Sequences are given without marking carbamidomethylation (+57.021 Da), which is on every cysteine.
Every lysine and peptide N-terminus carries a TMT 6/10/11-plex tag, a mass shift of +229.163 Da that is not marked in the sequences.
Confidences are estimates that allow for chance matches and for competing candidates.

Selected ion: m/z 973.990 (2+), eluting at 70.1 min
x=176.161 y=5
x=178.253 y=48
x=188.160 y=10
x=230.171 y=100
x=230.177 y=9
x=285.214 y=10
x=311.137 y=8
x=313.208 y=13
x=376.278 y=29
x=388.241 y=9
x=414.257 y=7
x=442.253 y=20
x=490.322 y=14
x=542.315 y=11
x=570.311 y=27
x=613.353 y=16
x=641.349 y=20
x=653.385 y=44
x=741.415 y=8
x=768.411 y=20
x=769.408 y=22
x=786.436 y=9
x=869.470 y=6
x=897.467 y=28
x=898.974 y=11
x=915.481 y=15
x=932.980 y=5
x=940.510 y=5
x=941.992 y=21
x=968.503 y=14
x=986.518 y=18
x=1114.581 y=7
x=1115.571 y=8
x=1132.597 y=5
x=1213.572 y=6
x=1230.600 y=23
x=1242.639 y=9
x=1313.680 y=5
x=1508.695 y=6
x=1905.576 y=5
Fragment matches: 230.171 (whole tag) | 653.385 (y3) | 376.278 (y1) | 897.467 (y5-H2O) | 570.311 (b3-CH4SO) | 1230.600 (b9-CH4SO) | 769.408 (b5-CH4SO) | 941.992 (prec-CH4SO^2) | 442.253 (b2-CH4SO) | 768.411 (y4) | 641.349 (b4-CH4SO) | 986.518 (y6) | 915.481 (y5) | 968.503 (y6-H2O) | 490.322 (y2) | 1242.639 (y8) | 1115.571 (b8-CH4SO) | 1114.581 (y7) | 1313.680 (y9)
Shortlist:
* M[+15.9949]EQAQQAFDYNK (confidence 99%)
PTMs: oxidation on M1 | Elemental formula: C79[13C]8H133N19[15N]2O27S | Monoisotopic mass: 1945.9610 Da

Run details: This sample is of Desulfitobacterium hafniense DCB-2 origin. Sample conditions: strain: DCB-2; material: cells; extract: OFF-Gel peptide fraction; fraction: 01. The proteins had been digested by trypsin. Recorded with HCD fragmentation (instrument: Orbitrap Fusion Lumos).